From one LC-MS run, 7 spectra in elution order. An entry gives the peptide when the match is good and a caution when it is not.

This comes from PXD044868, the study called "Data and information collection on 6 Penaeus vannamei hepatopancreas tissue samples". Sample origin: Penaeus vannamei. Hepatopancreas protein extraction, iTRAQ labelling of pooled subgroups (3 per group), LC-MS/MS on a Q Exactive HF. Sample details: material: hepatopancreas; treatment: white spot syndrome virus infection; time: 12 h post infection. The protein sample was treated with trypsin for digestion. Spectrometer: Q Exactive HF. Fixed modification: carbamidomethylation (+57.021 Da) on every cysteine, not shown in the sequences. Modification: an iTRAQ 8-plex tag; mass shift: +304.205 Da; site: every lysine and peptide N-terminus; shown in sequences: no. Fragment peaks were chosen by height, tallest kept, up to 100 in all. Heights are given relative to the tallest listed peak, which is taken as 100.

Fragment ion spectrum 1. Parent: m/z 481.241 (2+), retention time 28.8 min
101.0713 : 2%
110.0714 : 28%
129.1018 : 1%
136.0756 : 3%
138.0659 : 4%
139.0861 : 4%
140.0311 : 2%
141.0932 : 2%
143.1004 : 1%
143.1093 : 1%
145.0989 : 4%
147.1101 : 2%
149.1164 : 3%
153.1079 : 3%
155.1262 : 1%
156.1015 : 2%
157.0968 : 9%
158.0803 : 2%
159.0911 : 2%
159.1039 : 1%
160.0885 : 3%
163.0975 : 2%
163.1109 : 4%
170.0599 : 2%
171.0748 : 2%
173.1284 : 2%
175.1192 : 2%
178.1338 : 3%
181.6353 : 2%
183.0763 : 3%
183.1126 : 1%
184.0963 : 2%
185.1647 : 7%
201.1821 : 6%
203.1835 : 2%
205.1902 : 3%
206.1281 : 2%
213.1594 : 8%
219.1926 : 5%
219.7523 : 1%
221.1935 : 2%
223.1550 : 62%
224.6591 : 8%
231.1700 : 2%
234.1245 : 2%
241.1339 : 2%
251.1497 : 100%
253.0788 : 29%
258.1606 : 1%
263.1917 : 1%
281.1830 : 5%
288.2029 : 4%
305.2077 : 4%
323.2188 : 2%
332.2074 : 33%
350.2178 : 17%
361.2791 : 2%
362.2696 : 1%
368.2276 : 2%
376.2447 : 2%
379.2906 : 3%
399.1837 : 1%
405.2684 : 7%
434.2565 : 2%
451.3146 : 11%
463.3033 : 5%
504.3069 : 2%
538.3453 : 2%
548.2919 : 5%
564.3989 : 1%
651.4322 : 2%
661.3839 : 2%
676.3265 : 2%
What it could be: no reliable match
Observed mass: 960.467 Da

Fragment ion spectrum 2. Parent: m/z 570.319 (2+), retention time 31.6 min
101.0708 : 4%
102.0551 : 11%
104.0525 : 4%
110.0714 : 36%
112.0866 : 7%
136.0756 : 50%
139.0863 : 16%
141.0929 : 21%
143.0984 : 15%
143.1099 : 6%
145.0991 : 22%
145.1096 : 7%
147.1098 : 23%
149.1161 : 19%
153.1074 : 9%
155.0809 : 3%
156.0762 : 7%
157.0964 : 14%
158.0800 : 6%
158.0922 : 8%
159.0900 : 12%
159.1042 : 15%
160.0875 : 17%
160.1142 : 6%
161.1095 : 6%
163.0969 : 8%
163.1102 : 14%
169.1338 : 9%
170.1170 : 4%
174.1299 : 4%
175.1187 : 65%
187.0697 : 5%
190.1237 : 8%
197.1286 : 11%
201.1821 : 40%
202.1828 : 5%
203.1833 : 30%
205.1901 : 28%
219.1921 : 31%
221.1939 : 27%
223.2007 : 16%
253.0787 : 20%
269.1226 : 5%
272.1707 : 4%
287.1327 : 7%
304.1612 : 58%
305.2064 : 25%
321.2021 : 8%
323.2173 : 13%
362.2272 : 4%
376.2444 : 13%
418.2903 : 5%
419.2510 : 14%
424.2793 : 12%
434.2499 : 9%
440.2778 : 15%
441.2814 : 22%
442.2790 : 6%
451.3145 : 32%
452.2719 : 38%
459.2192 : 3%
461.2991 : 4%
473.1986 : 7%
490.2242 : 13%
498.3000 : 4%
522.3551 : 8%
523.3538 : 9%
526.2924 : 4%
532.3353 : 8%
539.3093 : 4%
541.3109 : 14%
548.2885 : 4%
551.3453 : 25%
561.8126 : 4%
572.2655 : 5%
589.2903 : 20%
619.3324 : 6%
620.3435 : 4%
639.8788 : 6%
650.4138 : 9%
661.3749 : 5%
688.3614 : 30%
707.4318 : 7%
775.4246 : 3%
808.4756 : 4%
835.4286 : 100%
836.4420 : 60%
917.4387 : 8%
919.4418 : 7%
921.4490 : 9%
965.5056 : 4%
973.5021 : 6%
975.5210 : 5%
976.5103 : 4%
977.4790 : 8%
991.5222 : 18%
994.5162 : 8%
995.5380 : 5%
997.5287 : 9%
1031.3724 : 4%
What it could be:
#1 FVVGEER (confidence 90%)
Calculated mass: 1138.6289 Da
Source protein: Sulfatase N-terminal domain-containing protein (C7M84_014903, A0A3R7SMC9)
Observed mass: 1138.623 Da
Peaks accounted for: imm(E) at 102.0551, imm(R-NH3) at 112.0866, y1-NH3 at 158.0922, y1 at 175.1187, y2-NH3 at 287.1327, y2 at 304.1612, a1 at 424.2793, b1 at 452.2719, y4-NH3 at 473.1986, y4 at 490.2242, a2 at 523.3538, b2 at 551.3453, p-NH3^2+ at 561.8126, y5-NH3 at 572.2655, y5 at 589.2903, b3 at 650.4138, y6 at 688.3614, b4 at 707.4318, b6 at 965.5056

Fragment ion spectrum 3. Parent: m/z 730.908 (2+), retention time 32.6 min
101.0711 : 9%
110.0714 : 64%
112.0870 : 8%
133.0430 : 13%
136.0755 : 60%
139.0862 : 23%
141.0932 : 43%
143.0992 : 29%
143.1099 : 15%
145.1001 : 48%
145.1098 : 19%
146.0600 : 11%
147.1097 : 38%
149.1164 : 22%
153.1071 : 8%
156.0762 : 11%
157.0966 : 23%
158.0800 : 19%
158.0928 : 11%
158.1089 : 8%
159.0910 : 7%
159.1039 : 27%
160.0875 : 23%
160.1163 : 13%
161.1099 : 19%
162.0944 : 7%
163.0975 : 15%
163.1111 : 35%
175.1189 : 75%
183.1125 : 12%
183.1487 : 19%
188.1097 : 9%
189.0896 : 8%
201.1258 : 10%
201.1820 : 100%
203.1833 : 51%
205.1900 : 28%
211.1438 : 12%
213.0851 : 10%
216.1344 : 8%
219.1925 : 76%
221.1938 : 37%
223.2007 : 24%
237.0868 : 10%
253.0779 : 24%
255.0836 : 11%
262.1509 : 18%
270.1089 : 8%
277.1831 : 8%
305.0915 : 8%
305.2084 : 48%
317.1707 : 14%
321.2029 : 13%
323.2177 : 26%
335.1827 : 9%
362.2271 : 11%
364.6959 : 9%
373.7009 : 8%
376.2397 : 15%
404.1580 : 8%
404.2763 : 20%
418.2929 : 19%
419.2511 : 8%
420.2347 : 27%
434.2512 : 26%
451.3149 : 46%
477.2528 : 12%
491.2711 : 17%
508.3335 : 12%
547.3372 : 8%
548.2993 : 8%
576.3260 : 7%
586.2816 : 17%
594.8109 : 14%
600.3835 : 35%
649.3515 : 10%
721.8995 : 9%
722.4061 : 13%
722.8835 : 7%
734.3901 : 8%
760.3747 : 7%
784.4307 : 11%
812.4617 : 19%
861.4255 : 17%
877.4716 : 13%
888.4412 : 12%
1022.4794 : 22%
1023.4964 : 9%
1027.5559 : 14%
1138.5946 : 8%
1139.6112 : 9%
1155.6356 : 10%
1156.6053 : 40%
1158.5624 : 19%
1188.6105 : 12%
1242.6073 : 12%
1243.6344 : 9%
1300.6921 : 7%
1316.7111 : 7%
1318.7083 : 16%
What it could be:
#1 ENTPDIQALR (confidence 45%)
Observed mass: 1459.801 Da
Peaks accounted for: imm(Q) at 101.0711, imm(R-NH3) at 112.0870, y1-NH3 at 158.0928, y1 at 175.1189, b1 at 434.2512, b2 at 548.2993, y5 at 600.3835, b3 at 649.3515, p-H2O^2+ at 721.8995, p-H2O^2+ 13C at 722.4061, y7 at 812.4617, b5 at 861.4255, y9 at 1027.5559

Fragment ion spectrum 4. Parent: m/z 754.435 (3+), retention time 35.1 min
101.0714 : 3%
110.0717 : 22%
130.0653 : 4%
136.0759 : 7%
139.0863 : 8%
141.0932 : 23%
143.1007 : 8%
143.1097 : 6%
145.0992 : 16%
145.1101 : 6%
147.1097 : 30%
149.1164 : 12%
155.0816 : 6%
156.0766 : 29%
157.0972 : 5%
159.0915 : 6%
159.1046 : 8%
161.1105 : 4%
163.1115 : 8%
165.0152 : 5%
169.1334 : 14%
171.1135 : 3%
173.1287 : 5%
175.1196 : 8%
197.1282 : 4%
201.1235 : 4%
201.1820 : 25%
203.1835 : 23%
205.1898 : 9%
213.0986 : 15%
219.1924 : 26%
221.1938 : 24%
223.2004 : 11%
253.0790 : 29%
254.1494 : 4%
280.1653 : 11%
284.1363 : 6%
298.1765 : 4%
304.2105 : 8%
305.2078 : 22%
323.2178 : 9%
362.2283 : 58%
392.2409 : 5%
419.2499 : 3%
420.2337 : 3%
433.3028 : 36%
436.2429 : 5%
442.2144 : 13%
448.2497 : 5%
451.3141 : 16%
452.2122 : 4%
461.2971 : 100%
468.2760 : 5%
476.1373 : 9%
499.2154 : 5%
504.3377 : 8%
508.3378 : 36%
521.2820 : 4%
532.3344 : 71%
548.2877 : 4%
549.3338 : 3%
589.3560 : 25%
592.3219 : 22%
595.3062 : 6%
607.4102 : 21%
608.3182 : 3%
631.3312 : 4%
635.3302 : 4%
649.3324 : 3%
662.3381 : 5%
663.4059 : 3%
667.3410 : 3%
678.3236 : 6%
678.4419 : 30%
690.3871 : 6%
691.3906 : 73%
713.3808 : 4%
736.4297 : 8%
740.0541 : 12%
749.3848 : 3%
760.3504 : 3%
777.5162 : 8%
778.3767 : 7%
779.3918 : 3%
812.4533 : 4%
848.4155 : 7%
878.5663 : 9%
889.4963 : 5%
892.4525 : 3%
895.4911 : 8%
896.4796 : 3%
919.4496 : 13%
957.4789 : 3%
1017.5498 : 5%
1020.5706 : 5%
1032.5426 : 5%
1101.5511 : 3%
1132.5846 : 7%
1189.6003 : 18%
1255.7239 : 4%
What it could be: unassigned
Observed mass: 2260.283 Da
Several fragments fit a peptide of similar m/z: SEAVPTQDGPVTVAVGK (3+), giving y2 at 508.3378, b3 at 592.3219, y3 at 607.4102, y4 at 678.4419, b4 at 691.3906, y5 at 777.5162, y6 at 878.5663, b6 at 889.4963, b7 at 1017.5498, b8 at 1132.5846, b9 at 1189.6003

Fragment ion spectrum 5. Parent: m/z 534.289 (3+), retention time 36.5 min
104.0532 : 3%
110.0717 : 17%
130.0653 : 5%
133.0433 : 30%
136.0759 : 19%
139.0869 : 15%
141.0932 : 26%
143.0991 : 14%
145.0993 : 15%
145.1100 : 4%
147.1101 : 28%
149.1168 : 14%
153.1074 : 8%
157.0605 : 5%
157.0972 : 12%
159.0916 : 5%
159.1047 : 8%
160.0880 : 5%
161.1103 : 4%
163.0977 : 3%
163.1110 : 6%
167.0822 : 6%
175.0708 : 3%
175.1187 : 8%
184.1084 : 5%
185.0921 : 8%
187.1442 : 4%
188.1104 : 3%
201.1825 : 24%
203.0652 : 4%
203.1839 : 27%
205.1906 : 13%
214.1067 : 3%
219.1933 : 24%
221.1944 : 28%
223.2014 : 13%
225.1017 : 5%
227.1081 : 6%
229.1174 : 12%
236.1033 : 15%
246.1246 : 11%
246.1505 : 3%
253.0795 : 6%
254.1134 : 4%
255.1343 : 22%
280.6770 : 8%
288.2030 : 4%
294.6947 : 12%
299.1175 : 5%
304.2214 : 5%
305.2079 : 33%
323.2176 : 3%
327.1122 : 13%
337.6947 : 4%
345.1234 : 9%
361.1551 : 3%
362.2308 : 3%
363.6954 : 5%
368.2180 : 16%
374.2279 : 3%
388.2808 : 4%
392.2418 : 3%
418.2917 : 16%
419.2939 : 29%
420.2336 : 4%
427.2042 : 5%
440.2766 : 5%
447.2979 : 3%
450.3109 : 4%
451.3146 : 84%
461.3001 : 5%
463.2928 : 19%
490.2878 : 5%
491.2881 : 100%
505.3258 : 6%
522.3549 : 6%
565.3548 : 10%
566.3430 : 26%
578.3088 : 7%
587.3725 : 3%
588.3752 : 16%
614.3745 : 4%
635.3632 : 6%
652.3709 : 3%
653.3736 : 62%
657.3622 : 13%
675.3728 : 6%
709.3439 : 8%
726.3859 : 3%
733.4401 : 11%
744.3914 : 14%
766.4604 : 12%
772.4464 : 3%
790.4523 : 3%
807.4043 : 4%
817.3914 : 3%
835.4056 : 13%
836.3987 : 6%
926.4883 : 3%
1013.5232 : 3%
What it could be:
#1 WPSCISDK (confidence 98%)
Calculated mass: 1599.8540 Da
Observed mass: 1599.845 Da
Peaks accounted for: imm(C(cam)) at 133.0433, imm(W) at 159.0916, internal-PSC-H2O at 327.1122, internal-PSC at 345.1234, internal-SCI at 361.1551, y1 at 451.3146, a1 at 463.2928, b1 at 491.2881, y2 at 566.3430, y3-H2O at 635.3632, y3 at 653.3736, b3-H2O at 657.3622, b3 at 675.3728, y4 at 766.4604, a4 at 807.4043, b4-H2O at 817.3914, b4 at 835.4056, y5 at 926.4883, y6 at 1013.5232

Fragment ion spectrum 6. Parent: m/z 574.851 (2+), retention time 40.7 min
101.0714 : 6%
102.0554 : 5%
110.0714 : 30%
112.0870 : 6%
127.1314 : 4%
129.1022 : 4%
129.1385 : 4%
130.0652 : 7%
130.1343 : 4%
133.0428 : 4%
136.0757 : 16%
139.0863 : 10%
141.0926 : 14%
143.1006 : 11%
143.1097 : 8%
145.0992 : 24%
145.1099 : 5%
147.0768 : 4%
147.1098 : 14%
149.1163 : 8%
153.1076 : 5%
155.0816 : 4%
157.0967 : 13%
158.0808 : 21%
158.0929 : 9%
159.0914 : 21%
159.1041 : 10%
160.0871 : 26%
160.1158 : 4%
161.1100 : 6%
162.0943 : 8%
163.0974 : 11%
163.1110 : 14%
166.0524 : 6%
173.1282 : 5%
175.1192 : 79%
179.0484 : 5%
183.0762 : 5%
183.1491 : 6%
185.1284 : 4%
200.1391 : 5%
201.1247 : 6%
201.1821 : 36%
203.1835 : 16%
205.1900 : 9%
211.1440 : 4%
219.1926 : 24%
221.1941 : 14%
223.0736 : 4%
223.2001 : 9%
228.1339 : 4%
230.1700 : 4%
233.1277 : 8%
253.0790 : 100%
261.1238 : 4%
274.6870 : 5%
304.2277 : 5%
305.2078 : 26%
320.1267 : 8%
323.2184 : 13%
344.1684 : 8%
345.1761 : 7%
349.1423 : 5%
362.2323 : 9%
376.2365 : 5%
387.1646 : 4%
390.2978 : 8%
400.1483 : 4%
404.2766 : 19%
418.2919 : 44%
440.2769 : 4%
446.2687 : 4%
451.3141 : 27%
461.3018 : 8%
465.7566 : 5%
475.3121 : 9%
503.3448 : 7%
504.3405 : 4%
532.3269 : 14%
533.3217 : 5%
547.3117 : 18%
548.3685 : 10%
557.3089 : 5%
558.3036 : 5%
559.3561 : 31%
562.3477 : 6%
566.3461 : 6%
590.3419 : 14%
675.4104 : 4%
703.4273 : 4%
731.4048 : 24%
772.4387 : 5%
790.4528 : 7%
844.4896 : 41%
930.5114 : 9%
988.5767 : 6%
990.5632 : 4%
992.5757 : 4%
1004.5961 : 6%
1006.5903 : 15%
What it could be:
#1 IGDLSLAR (confidence 70%)
Observed mass: 1147.687 Da
Peaks accounted for: imm(R-NH3) at 112.0870, y1-NH3 at 158.0929, y1 at 175.1192, a1 at 390.2978, b1 at 418.2919, y4 at 446.2687, b2 at 475.3121, y5 at 559.3561, a3 at 562.3477, p-NH3^2+ at 566.3461, b3 at 590.3419, b4 at 703.4273, y7 at 731.4048, b5-H2O at 772.4387, b5 at 790.4528

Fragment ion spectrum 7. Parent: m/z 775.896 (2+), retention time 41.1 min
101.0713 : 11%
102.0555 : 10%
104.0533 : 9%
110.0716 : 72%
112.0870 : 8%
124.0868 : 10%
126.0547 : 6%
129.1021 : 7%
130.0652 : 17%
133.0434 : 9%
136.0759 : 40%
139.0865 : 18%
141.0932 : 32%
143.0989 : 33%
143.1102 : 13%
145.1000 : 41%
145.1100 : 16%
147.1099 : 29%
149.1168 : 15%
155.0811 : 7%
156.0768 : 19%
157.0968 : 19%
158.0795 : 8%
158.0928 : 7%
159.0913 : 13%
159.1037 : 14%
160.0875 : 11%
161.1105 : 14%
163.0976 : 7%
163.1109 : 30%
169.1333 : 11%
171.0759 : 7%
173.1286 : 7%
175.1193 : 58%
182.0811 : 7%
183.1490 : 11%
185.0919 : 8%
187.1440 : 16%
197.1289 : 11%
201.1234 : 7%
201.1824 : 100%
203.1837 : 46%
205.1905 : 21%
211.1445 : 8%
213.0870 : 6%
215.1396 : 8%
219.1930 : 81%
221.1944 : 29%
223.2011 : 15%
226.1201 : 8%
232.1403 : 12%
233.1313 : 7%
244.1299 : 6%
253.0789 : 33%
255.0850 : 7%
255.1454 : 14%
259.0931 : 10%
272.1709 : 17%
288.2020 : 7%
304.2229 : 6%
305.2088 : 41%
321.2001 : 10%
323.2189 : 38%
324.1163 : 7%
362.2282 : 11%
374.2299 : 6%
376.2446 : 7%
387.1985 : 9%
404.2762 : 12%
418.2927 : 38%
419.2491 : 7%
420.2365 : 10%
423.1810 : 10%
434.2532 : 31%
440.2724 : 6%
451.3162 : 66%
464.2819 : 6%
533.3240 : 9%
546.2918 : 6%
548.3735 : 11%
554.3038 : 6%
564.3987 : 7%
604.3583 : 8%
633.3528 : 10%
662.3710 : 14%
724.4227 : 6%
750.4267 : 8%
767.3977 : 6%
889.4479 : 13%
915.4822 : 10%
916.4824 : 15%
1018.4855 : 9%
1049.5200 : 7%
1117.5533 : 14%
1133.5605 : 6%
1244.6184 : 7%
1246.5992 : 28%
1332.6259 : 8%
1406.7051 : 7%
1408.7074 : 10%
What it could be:
#1 EVELCNVMPR (confidence 75%)
Observed mass: 1549.777 Da
Peaks accounted for: imm(E) at 102.0555, imm(M) at 104.0533, imm(R-NH3) at 112.0870, imm(C(cam)) at 133.0434, y1-NH3 at 158.0928, y1 at 175.1193, y2-NH3 at 255.1454, y2 at 272.1709, b1 at 434.2532, b2 at 533.3240, b3 at 662.3710, p-NH3^2+ at 767.3977, y7 at 889.4479, y8 at 1018.4855, b6 at 1049.5200, y9 at 1117.5533